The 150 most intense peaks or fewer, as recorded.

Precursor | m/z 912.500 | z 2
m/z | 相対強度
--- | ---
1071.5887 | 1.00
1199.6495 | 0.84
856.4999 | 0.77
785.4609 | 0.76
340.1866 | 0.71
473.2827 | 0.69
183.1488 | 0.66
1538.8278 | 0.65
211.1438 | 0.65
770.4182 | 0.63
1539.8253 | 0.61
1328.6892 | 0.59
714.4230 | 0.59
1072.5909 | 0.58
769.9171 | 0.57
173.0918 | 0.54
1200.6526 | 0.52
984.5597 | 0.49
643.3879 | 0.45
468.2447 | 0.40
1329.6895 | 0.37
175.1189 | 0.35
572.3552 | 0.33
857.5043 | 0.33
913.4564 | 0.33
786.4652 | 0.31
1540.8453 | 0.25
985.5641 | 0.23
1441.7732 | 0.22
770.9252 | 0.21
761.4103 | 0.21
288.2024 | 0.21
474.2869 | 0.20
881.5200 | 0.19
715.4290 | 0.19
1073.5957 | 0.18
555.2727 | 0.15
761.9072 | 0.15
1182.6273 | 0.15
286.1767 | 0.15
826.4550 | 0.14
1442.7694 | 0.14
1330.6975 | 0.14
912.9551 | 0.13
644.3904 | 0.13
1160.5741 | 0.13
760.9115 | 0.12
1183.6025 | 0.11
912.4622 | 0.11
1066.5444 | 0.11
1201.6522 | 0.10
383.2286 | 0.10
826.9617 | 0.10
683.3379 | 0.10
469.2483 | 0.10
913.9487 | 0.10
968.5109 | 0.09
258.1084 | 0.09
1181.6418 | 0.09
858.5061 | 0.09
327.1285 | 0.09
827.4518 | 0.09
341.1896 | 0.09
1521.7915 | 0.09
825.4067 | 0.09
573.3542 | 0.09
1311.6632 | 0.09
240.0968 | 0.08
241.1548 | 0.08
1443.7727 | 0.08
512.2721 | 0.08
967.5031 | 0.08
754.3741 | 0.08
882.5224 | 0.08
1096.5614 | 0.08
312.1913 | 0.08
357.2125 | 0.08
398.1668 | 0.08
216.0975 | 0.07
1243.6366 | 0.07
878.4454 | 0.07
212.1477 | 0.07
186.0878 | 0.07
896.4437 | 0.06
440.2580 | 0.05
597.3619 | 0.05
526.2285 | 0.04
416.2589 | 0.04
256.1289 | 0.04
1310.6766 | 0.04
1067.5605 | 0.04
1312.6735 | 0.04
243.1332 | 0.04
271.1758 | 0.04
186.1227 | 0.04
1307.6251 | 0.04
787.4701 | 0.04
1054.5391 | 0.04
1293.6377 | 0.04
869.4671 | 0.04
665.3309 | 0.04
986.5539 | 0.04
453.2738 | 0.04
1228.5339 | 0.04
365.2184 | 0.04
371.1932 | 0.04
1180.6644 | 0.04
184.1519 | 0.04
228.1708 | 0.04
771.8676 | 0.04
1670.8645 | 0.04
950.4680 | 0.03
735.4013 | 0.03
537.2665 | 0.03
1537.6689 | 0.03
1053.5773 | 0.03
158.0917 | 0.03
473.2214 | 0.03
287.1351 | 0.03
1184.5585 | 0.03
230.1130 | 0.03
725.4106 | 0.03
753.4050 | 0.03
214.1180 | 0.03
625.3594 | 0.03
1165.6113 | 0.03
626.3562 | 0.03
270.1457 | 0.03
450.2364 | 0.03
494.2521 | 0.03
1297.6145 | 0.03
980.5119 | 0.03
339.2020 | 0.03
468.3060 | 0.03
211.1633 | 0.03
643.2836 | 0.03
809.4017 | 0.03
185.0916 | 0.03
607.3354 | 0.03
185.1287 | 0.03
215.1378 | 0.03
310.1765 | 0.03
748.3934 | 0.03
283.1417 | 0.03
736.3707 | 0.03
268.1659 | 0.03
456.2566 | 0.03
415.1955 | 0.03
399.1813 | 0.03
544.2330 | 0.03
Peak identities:
y1 +R: 175.1189
y2 +I: 288.2024
y3 +Q: 416.2589
y4 +G: 473.2827
y5 +V: 572.3552
y6 +A: 643.3879
y7 +A: 714.4230
y8 +A: 785.4609
y9 +A: 856.4999
y10 +Q: 984.5597
y11 +S: 1071.5887
y12 +Q: 1199.6495
y13 +E: 1328.6892
y14 +L: 1441.7732
y15 +P: 1538.8278
y15++: 769.9171
y16++ +L: 826.4550
b2 +TA: 173.0918
b3 +L: 286.1767
b4 +P: 383.2286
b6 +LE: 625.3594
b9 +QSQ: 968.5109
y1-NH3: 158.0917
y2-NH3: 271.1758
y4-NH3: 456.2566
y11-H2O: 1053.5773
y12-H2O: 1181.6418
y12-NH3: 1182.6273
y13-H2O: 1310.6766
y13-NH3: 1311.6632
y15-NH3: 1521.7915
y15-H2O++: 760.9115
y15-NH3++: 761.4103
b3-H2O: 268.1659
b4-H2O: 365.2184
b7-H2O: 735.4013
a6: 597.3619
internal LP-CO: 183.1488
internal AL: 185.1287
internal LP: 211.1438
internal AAA: 214.1180
internal LE-CO: 215.1378
internal QS: 216.0975
internal EQ-CO: 230.1130
internal EQ-H2O: 240.0968
internal LE: 243.1332
internal EQ: 258.1084
internal SQA: 287.1351
internal PLE: 340.1866
internal LEQ: 371.1932
internal LPLE: 453.2738
internal PLEQ: 468.2447
internal PLEQS: 555.2727
internal PLEQSQ: 683.3379
internal LP-CO M+1: 184.1519
internal LP M+1: 212.1477
internal PLE M+1: 341.1896
internal PLEQ M+1: 469.2483
y4 M+1: 474.2869
y5 M+1: 573.3542
y6 M+1: 644.3904
y7 M+1: 715.4290
y15-NH3++ M+1: 761.9072
y15++ M+1: 770.4182
y15++ M+2: 770.9252
y8 M+1: 786.4652
y8 M+2: 787.4701
y16++ M+1: 826.9617
y9 M+1: 857.5043
y9 M+2: 858.5061
y10 M+1: 985.5641
y11 M+1: 1072.5909
y11 M+2: 1073.5957
y12 M+1: 1200.6526
y12 M+2: 1201.6522
y13-NH3 M+1: 1312.6735
y13 M+1: 1329.6895
y13 M+2: 1330.6975
y14 M+1: 1442.7694
y14 M+2: 1443.7727
y15 M+1: 1539.8253
Interpretation: TALPLEQSQAAAAVGQIR, firm, 99%
PTMs: none | Chemical formula: C78H134N24O26 | Share of listed intensity explained: 82% | Cleavages seen: 16 of 17
Likely interfering peptide: QGSAAEVLADPAVTPLGAR, 2+, precursor 911.98. Ions: b2 186.0878, b5 415.1955, b6 544.2330, y9 881.5200, y12 1180.6644

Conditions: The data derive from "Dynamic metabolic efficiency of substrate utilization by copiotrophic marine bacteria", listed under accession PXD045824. Organisms in this study: Alteromonas macleodii and Ruegeria pomeroyi DSS-3. Experimental condition: strain: DSS-3; material: cells; medium: acetate. The digest was prepared with trypsin. Instrument for these spectra: Orbitrap Fusion.